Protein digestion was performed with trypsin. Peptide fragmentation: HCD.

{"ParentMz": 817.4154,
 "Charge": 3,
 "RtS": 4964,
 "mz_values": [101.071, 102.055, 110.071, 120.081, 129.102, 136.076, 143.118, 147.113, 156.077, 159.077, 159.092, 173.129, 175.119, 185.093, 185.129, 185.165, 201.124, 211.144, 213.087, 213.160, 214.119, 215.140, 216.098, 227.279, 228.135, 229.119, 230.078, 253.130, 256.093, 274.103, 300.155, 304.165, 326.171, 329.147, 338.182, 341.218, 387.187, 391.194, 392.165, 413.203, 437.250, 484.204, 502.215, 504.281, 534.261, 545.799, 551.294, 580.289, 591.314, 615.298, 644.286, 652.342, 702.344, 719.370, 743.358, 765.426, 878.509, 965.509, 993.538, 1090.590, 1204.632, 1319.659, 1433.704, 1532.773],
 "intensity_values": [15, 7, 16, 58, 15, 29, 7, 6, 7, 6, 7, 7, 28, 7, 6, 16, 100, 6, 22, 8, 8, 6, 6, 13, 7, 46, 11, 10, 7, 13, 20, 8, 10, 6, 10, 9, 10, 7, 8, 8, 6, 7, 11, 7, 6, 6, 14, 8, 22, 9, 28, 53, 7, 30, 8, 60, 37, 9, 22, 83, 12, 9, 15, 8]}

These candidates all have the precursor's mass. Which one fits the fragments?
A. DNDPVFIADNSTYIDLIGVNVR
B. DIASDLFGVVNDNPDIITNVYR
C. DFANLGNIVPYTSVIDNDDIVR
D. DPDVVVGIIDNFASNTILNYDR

Best fit: B
Matched fragment ions of the b and y series: 2 for A, 19 for B, 1 for C and 2 for D.

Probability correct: 0.99
Annotation:
immonium F 120.08
immonium Y 136.08
internal-AS 159.08
y1 175.12
internal-PD-CO 185.09
internal-IA 185.13
a2 201.12
internal-PD 213.09
internal-VN 214.12
internal-IT 215.14
internal-TN 216.10
b2 229.12
internal-ND 230.08
internal-ASD-H2O 256.09
internal-ASD 274.10
b3 300.16
internal-FGV 304.17
internal-PDI 326.17
internal-VND 329.15
y2 338.18
b4 387.19
y3 437.25
b5-H2O 484.20
b5 502.22
y9²⁺ 545.80
y4 551.29
b6 615.30
y5 652.34
y6 765.43
y7 878.51
y8 993.54
y9 1090.59
y10 1204.63
y11 1319.66
y12 1433.70
y13 1532.77